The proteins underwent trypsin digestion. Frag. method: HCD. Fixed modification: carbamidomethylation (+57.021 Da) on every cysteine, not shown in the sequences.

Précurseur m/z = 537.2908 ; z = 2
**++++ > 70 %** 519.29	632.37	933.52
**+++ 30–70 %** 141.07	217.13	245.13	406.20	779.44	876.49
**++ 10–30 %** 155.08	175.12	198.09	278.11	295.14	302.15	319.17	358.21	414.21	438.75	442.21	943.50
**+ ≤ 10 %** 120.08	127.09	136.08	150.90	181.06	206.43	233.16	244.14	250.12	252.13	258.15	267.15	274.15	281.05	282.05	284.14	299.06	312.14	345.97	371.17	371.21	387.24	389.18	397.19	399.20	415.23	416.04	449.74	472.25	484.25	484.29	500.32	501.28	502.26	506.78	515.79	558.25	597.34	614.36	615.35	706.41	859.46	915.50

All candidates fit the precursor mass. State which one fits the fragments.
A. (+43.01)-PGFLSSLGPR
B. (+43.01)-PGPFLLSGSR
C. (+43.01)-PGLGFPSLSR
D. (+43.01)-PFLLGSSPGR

Candidate B, (+43.01)-PGPFLLSGSR.

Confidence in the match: 0.99
Explained peaks:
m/z 175.12: y1
m/z 319.17: y3
m/z 406.20: y4
m/z 519.29: y5
m/z 632.37: y6
m/z 779.44: y7
m/z 876.49: y8
m/z 438.75: y8^2
m/z 933.52: y9
m/z 141.07: b1
m/z 198.09: b2
m/z 295.14: b3
m/z 442.21: b4
m/z 244.14: y2-H2O
m/z 302.15: y3-NH3
m/z 389.18: y4-NH3
m/z 501.28: y5-H2O
m/z 502.26: y5-NH3
m/z 614.36: y6-H2O
m/z 615.35: y6-NH3
m/z 859.46: y8-NH3
m/z 915.50: y9-H2O
m/z 267.15: a3
m/z 414.21: a4
m/z 127.09: GP-CO internal
m/z 155.08: GP internal
m/z 217.13: PF-CO internal
m/z 245.13: PF internal
m/z 258.15: LSG internal
m/z 358.21: PFL internal
m/z 415.23: GPFL internal
m/z 120.08: immonium F